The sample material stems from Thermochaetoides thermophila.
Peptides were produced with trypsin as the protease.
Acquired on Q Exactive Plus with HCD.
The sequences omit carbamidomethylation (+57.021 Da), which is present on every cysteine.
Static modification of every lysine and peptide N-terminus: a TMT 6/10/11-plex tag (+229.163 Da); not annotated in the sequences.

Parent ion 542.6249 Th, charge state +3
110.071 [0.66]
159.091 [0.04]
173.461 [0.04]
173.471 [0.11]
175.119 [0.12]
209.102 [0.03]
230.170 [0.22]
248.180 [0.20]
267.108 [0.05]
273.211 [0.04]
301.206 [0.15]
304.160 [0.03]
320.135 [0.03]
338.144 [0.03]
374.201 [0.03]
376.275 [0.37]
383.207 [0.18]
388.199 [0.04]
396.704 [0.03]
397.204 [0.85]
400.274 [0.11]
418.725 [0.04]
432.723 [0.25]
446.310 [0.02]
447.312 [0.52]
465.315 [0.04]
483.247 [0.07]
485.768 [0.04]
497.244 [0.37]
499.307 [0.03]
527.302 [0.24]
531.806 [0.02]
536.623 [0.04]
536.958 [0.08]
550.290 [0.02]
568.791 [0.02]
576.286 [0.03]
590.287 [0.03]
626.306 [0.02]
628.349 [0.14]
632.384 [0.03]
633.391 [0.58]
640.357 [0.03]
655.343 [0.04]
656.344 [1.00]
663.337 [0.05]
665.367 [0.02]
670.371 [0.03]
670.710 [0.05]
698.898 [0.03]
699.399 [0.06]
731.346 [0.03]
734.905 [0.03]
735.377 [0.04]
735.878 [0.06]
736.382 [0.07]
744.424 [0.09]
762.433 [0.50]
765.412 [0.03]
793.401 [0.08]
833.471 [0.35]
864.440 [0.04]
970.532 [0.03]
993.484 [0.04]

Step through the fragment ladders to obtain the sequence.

For the precursor at m/z 542.6249 in charge state 3+, the neutral mass is 1624.853 Da.

From a start of water plus a proton (19.018), the y ions read from the C-terminal end:
y1 376.275: +357.257 = K(+229.16)
y2 447.312: +71.037 = A
y3 633.391: +186.079 = W
y4 762.433: +129.042 = E
y5 833.471: +71.038 = A
y6 970.532: +137.061 = H
Subtract the last y ion from the whole peptide (MH+): 655.33 = a stretch of undetermined residues

In the b series, reading runs from the N-terminus and begins at a proton (1.007):
b1 301.206: +300.199 = A with the terminal +229.16
b3 527.302: +226.096 = a gap, perhaps E + P
b4 656.344: +129.042 = E
b5 793.401: +137.057 = H
b6 864.440: +71.039 = A
b7 993.484: +129.044 = E
Taking water and the last b ion from MH+ leaves 614.37 = a stretch of undetermined residues

Partial sequence: A[226.096 Da]EHAEWAK.

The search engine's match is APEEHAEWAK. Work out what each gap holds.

PE accounts for the 226.096 gap (calc. 226.095).
The peptide's calculated mass is 1624.862 Da.

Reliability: 99%
Peaks accounted for: 110.071 Imm-H; 159.091 Imm-W; 209.102 int(HA); 230.170 whole tag; 267.108 int(EH); 273.211 a1; 301.206 b1; 320.135 int(EHA-H2O); 338.144 int(EHA); 376.275 y1; 388.199 b5-H2O^2; 397.204 b5^2; 432.723 b6^2; 447.312 y2; 485.768 y6^2; 497.244 b7^2; 499.307 a3; 527.302 b3; 536.623 precursor-H2O^3; 536.958 precursor-H2O^3 iso1; 550.290 y7^2; 590.287 b8^2; 628.349 a4; 633.391 y3; 656.344 b4; 663.337 y9^2; 744.424 y4-H2O; 762.433 y4; 765.412 a5; 793.401 b5; 833.471 y5; 864.440 b6; 970.532 y6; 993.484 b7